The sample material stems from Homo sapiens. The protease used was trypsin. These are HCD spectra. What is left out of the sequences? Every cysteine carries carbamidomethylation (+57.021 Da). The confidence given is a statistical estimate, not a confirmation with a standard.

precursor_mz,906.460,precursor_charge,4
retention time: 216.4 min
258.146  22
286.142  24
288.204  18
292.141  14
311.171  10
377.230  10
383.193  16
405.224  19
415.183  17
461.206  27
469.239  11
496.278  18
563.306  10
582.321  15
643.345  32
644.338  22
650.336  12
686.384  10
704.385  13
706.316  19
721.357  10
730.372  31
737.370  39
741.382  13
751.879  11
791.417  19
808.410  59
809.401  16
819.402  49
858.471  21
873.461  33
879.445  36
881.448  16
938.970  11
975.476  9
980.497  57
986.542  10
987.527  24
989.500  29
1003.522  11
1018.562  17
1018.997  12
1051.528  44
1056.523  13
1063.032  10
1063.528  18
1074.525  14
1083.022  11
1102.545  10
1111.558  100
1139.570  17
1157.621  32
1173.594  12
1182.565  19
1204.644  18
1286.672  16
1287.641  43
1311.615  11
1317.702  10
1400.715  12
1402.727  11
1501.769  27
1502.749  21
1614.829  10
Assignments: 288.20 [y2]; 643.35 [y5]; 730.37 [y6]; 858.47 [y7]; 987.53 [y8]; 1157.62 [y10]; 1286.67 [y11]; 1501.77 [y13]; 1614.83 [y14]; 881.45 [y15^2]; 938.97 [y16^2]; 989.50 [y17^2]; 1063.03 [y18^2]; 1111.56 [y19^2]; 741.38 [y19^3]; 286.14 [b3]; 415.18 [b4]; 706.32 [b7]; 819.40 [b8]; 1074.53 [b11]; 1173.59 [b12]; 1287.64 [b13]; 1400.72 [b14]; 873.46 [b17^2]; 980.50 [y17-H2O^2]; 1102.55 [y19-H2O^2]; 1056.52 [b11-H2O]; 258.15 [a3]; 292.14 [internal PGH]; 405.22 [internal PGHI]; 461.21 [internal PFTD]; 469.24 [internal PGTVN]; 721.36 [internal PFTDFL]; 1063.53 [y18^2 isotope]
Leading candidate: DGIEPGHIPGTVNIPFTDFLSQEGLEKSPEEIR with an M+1 precursor [90%]
Modified residues: none | Chemical formula: C161H249N41O54 | Calculated monoisotopic mass: 3620.7999 Da | Bond coverage: 21 of 32 | Protein's organism: Homo sapiens | Neutral mass: 3621.811 Da (M+1 peak) | Order taken from the database: D1-I3, P5-H7, P9-T11, S21-Q22, G24-L25, P29-E31, I32-R33